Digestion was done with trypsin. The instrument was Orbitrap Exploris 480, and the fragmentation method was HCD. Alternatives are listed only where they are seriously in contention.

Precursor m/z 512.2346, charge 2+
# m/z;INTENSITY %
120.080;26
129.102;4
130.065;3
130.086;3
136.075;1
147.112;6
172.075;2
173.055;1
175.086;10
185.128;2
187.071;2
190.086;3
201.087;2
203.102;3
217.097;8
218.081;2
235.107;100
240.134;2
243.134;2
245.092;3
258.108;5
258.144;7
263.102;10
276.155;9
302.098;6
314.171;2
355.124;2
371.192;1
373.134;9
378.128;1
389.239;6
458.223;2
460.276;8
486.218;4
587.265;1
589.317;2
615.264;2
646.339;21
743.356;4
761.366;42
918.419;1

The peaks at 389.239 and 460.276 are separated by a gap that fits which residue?
The observed gap, 71.037, agrees with the residue mass of alanine (A), 71.037.

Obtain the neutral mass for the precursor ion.
1022.455 Da, where the mass equals 2 times (m/z − 1.00728).

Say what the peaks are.
y1 = 147.112, y2 = 276.155, y3 = 389.239, y4 = 460.276, y5 = 589.317, y6 = 646.339, y7 = 761.366, b2 = 263.102, b3 = 378.128, y1-H2O = 129.102, y1-NH3 = 130.086, y2-H2O = 258.144, y7-H2O = 743.356, b2-H2O = 245.092, a2 = 235.107, internal-DG = 173.055, internal-AL = 185.128, internal-GE = 187.071, internal-EA = 201.087, internal-LE = 243.134, internal-GEA = 258.108, internal-DGE = 302.098, internal-EAL = 314.171, internal-GEAL = 371.192, internal-DGEA = 373.134, Imm-F = 120.080

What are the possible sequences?
DFDGEALEK (0.99)

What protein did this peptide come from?
protein disulfide-isomerase (HID58_025881, A0ABQ8CMD7, Brassica napus), residues 257 to 265; number of other genes with the same peptide: 6.